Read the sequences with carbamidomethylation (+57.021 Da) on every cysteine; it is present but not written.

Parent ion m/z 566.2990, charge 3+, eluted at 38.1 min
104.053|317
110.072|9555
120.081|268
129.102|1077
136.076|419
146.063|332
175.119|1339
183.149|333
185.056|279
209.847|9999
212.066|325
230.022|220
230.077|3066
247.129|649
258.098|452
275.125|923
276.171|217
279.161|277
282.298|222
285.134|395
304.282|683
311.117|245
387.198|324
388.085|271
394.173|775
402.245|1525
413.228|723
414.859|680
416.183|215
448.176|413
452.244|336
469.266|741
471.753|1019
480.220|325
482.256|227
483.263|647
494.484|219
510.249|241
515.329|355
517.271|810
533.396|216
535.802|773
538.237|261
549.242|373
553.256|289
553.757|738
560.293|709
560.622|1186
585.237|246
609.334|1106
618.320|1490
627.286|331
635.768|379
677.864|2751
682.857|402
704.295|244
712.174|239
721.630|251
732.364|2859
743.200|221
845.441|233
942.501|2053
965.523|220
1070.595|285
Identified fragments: 175.12 [y1 +R] | 517.27 [y4 +NLD] | 618.32 [y5 +T] | 732.36 [y6 +N] | 845.44 [y7 +I] | 942.50 [y8 +P] | 471.75 [y8 2+] | 1070.60 [y9 +K] | 535.80 [y9 2+] | 609.33 [y10 2+ +F] | 677.86 [y11 2+ +H] | 452.24 [y11 3+] | 230.08 [b2 +DN] | 480.22 [b4 +IH] | 627.29 [b5 +F] | 965.52 [b8 +KPI] | 483.26 [b8 2+] | 212.07 [b2-H2O] | 560.29 [prec-H2O 3+] | 560.62 [prec-NH3 3+] | 276.17 [int FK] | 285.13 [int HF] | 413.23 [int HFK] | 110.07 [H immonium] | 120.08 [F immonium]
Sequence: DNIHFKPINTNLDR
How sure: 0.99
PTMs: none
Theoretical neutral mass: 1695.8693 Da
Mass error: +3.5 ppm
Share of listed intensity explained: 56%
Bonds covered: 10 of 13
From protein: Zinc finger protein 280B (ZNF280B, Q86YH2)
Protein's organism: Homo sapiens
Order taken from the database: D1-N2, N11-D13

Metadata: The sample under study is from Homo sapiens. Conditions of this sample: strain: U2OS; material: cells; extract: SUMO-modified peptides enriched; method: Q Exactive HF, fractionated; fraction: fraction 4. Protein digestion was performed with trypsin. Fragmentation type: HCD.